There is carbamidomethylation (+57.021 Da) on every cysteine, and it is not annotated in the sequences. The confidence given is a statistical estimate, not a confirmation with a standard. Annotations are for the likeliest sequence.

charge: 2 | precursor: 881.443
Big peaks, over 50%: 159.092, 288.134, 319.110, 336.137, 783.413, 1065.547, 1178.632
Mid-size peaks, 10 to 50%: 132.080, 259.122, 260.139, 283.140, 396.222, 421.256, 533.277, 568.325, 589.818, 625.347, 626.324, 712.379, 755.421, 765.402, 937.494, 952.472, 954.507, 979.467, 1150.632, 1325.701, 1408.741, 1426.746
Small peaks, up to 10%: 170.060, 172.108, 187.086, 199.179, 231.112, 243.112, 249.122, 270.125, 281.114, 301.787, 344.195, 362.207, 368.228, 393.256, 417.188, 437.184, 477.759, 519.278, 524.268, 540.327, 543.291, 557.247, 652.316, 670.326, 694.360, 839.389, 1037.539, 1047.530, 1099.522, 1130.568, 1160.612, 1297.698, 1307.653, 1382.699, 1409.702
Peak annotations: 159.092 imm W, 199.179 a2+, 231.112 internal FT-H2O, 249.122 internal FT, 260.139 internal TW-CO, 270.125 internal TW-H2O, 283.140 internal PGQ, 288.134 internal TW, 336.137 y2+, 344.195 internal IFT-H2O, 362.207 internal IFT, 396.222 internal PGQI, 421.256 b4+, 437.184 y3+, 524.268 b11-H2O++, 533.277 b11++, 540.327 a5+, 543.291 internal PGQIF, 568.325 b5+, 589.818 b12++, 625.347 b6+, 694.360 b7-H2O+, 712.379 b7+, 755.421 a8+, 765.402 b8-H2O+, 783.413 b8+, 937.494 b10+, 979.467 y8+, 1047.530 b11-H2O+, 1065.547 b11+, 1150.632 a12+, 1160.612 b12-H2O+, 1178.632 b12+, 1297.698 a13+, 1325.701 b13+, 1408.741 b14-H2O+, 1426.746 b14+
Sequences that fit:
1. LLGHFGSAPGQIFTWM (firm)
Molecular formula: C84H120N20O20S
Calculated mass: 1760.8708 Da
Bonds covered: 10 of 15
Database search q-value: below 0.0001
Source protein: Phosphoketolase (SMACR_06396, A0A8S8ZI62)
Peptide ends: one end was not made by the enzyme

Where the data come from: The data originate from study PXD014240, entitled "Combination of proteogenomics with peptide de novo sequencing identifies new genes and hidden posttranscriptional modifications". The sample under study is from Sordaria macrospora. Conditions of this sample: strain: R19027 (wild type); genotype: wild type; genome: PRJNA391581; material: mycelium; time: 7 days; medium: BMM liquid medium; method: trypsin digestion, pH 8. The digesting enzyme was trypsin.